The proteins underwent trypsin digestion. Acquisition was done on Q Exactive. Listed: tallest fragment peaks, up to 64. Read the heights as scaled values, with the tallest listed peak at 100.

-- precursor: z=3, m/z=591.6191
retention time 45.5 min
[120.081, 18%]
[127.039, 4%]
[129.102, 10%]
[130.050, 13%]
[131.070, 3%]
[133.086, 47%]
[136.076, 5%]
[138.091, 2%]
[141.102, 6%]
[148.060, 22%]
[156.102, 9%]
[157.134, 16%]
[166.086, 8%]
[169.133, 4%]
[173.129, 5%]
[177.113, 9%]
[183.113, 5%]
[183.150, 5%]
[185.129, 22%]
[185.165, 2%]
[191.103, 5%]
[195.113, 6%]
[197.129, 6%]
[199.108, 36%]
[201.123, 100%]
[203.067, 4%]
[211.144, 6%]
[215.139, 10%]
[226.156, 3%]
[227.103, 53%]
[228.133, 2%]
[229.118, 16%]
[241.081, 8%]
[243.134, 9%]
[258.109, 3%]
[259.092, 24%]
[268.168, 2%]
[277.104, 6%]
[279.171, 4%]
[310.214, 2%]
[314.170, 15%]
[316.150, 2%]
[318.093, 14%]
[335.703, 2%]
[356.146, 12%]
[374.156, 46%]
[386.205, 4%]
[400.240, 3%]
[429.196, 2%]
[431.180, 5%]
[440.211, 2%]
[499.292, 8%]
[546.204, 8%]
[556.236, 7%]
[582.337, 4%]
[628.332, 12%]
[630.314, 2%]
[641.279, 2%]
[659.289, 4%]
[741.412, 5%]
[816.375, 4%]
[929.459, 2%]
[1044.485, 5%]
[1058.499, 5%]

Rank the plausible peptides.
{"DISDDIKAGEIEIPEE": "99%"}

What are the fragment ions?
130.050 y1-18
148.060 y1
201.123 a2
229.118 b2
258.109 internal AGE
259.092 y2-18
277.104 y2
316.150 b3
318.093 internal SDD
356.146 y3-18
374.156 y3
386.205 internal KAGE
429.196 internal GEIE
431.180 b4
546.204 b5
641.279 b6-18
659.289 b6
1044.485 b10

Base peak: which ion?
Peak at m/z 201.123, assigned a2: the first 2 residues (DI), charge 1+, minus CO.